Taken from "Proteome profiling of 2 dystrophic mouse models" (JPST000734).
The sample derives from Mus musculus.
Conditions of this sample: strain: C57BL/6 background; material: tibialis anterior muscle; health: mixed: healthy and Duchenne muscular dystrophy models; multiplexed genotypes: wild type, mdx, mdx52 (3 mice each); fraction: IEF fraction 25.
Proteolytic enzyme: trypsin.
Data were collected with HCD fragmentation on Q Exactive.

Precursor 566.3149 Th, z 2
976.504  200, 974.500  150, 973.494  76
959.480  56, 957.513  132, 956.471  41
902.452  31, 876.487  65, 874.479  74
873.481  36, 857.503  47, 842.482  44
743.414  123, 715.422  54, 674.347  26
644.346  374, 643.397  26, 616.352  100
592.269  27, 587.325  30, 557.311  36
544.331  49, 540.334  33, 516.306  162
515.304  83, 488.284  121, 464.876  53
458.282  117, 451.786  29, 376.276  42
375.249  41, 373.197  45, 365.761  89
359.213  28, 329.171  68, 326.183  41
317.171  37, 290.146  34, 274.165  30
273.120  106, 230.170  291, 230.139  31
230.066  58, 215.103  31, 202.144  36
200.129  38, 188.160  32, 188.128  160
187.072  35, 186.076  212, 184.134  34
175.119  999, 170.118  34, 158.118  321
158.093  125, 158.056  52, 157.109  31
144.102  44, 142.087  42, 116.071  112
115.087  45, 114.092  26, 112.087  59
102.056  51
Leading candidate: [TMT6plex]-K[Succinyl]GEVVDR - highly likely
Formula: C45[13C]4H83N12[15N]O17
Monoisotopic mass: 1130.6134 Da
Explained intensity: 51%
Bonds covered: 6 of 6
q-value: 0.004
Residues the ladder does not order: none
Ions assigned: 175.119 y1; 290.146 y2; 488.284 y4; 674.347 y6; 458.282 b1; 515.304 b2; 644.346 b3; 743.414 b4; 842.482 b5; 957.513 b6; 157.109 y1-H2O; 158.093 y1-NH3; 273.120 y2-NH3; 616.352 a3; 715.422 a4; 557.311 precursor-H2O++; 187.072 int. GE; 215.103 int. VD; 102.056 imm. E; 112.087 imm. R-NH3; 230.170 cleaved tag